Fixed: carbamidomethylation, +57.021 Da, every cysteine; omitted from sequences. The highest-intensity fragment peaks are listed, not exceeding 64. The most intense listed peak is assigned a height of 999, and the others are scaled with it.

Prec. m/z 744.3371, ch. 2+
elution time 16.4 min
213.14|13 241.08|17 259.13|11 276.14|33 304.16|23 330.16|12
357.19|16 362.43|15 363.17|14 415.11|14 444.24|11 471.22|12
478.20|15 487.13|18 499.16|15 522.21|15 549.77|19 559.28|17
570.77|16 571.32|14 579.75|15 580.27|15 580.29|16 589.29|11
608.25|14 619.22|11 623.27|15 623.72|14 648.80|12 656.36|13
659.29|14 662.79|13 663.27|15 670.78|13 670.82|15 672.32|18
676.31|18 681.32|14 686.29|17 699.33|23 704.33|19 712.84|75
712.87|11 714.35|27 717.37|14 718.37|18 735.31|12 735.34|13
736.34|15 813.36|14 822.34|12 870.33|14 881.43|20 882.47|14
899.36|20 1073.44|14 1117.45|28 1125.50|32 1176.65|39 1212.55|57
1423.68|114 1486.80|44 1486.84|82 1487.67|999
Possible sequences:
* M(ox)KSDEYEATLER (strong, 90%)
Elemental formula: C61H98N16O25S | Precursor mass error: -0.9 ppm | Bond coverage: 8 of 11 | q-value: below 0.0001 | Precursor neutral mass: 1486.660 Da
Fragment assignments: 276.14 [b2], 304.16 [y2], 363.17 [b3], 478.20 [b4], 571.32 [y5-H2O], 670.82 [y11^2], 718.37 [y6], 735.34 [precursor-H2O^2], 881.43 [y7], 899.36 [b7], 1125.50 [y9], 1212.55 [y10], 1487.67 [precursor]

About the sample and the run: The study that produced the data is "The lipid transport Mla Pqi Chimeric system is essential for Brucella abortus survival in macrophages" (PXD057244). The sample is from Brucella abortus. Enzyme: trypsin. Spectrometer: timsTOF Pro.